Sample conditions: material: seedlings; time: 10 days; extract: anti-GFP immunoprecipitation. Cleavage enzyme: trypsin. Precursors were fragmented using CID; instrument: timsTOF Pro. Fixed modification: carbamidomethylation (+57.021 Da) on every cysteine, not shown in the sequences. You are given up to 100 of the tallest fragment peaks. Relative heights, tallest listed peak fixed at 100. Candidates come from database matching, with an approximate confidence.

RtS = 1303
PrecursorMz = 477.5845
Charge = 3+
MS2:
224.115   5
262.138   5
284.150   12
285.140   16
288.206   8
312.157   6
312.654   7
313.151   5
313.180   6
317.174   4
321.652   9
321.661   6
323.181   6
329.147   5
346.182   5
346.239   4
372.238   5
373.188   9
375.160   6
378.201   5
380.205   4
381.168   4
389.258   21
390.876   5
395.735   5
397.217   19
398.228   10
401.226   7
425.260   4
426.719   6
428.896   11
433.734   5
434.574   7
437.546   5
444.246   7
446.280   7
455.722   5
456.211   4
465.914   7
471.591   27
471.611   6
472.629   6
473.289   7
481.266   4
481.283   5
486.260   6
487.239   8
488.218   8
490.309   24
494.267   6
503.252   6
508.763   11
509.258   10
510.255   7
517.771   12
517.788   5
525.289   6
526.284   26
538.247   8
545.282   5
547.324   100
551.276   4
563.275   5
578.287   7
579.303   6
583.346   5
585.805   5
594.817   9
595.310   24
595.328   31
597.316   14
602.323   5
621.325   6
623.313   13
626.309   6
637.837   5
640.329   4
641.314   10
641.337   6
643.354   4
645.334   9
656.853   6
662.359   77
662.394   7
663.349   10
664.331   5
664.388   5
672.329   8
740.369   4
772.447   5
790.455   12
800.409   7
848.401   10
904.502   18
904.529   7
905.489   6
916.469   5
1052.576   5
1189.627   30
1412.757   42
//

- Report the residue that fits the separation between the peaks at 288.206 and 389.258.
  Taking the difference yields 101.052, in agreement with threonine (T), residue mass 101.048.

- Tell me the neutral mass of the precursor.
  Computed: 1429.732 Da. Method: (m/z − 1.00728) × 3.

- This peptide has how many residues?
  Peptide length = 12 residues.

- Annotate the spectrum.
  288.206 y2 +IR | 389.258 y3 +T | 490.309 y4 +T | 547.324 y5 +G | 662.359 y6 +D | 790.455 y7 +K | 395.735 y7++ | 904.502 y8 +N | 526.284 y9++ +F | 594.817 y10++ +H | 434.574 y11+++ +L | 380.205 b3 +ELH | 641.314 b5 +FN | 645.334 y6-NH3 | 772.447 y7-H2O | 444.246 y8-NH3++ | 517.771 y9-NH3++ | 585.805 y10-H2O++ | 509.258 b4-H2O | 623.313 b5-H2O | 312.157 b5-H2O++ | 563.275 b10-H2O++ | 471.591 p-H2O+++ | 398.228 LHF internal

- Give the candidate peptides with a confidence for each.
  1. ELHFNKDGTTIR (99%)